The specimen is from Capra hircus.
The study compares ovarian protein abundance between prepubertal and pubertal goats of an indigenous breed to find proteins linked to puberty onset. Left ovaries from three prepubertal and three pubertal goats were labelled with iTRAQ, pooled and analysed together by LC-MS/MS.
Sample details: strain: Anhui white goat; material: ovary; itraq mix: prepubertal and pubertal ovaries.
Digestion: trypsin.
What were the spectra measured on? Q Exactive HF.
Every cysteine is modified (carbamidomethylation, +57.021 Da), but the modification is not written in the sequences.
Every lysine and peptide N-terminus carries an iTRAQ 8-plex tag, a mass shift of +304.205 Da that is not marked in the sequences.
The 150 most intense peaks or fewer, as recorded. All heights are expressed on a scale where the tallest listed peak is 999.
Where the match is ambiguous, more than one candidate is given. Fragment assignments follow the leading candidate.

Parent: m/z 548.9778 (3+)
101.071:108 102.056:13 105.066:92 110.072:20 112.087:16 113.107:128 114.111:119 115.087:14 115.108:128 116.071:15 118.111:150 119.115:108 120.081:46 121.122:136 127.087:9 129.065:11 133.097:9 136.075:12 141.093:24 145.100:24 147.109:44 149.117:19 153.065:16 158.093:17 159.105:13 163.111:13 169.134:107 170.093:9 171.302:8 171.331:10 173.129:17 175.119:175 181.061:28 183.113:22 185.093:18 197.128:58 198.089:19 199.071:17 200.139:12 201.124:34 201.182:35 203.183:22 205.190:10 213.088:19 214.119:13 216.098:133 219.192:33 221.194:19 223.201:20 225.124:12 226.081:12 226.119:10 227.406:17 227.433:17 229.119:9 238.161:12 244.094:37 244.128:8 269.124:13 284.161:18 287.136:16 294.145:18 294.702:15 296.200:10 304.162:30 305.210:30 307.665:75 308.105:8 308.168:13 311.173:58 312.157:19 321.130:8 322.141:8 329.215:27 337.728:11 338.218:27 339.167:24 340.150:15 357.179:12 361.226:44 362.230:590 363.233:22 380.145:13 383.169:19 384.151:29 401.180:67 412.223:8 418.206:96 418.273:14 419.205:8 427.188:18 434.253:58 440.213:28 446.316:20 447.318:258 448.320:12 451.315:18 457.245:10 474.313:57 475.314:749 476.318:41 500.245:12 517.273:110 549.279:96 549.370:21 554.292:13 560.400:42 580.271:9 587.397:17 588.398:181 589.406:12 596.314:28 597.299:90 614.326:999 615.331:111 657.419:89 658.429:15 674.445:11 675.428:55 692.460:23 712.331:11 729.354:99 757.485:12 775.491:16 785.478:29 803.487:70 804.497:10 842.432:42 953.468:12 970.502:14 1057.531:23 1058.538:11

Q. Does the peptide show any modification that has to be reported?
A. None to report.

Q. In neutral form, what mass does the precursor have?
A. Mass (neutral) 1643.912 Da, computed as (m/z − 1.00728) × 3.

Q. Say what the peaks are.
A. Q immonium (101.071); E immonium (102.056); R-17 immonium (112.087); reporter (113.107); reporter (114.111); reporter (115.108); reporter (118.111); reporter (119.115); reporter (121.122); y1-17 (158.093); int PV-28 (169.134); int IS-28 (173.129); y1 (175.119); int IS-18 (183.113); int DP-28 (185.093); int PV (197.128); int SQ-18 (198.089); int IS (201.124); int DP (213.088); int VN (214.119); int SQ (216.098); int NE-18 (226.081); int LD (229.119); int NE (244.094); y2-17 (287.136); y2 (304.162); cleaved tag (305.210); y5^2 (307.665); y5^2 13C (308.168); int PVN (311.173); int DPV (312.157); int QLD (357.179); b1 (362.230); b1 13C (363.233); y3-17 (401.180); y3 (418.206); y3 13C (419.205); int PVNE (440.213); a2 (447.318); a2 13C (448.320); b2 (475.314); b2 13C (476.318); y4-17 (500.245); y4 (517.273); a3 (560.400); b3 (588.398); b3 13C (589.406); y5-18 (596.314); y5-17 (597.299); y5 (614.326); y5 13C (615.331); b4-18 (657.419); b4 (675.428); y6-17 (712.331); y6 (729.354); b5-18 (785.478); b5 (803.487); b5 13C (804.497); y7 (842.432); y8-17 (953.468); y8 (970.502); y9 (1057.531); y9 13C (1058.538)

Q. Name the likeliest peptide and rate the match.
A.
- GIISQLDPVNER [99%]

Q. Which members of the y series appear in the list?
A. y1, y2, y3, y4, y5, y6, y7, y8 and y9.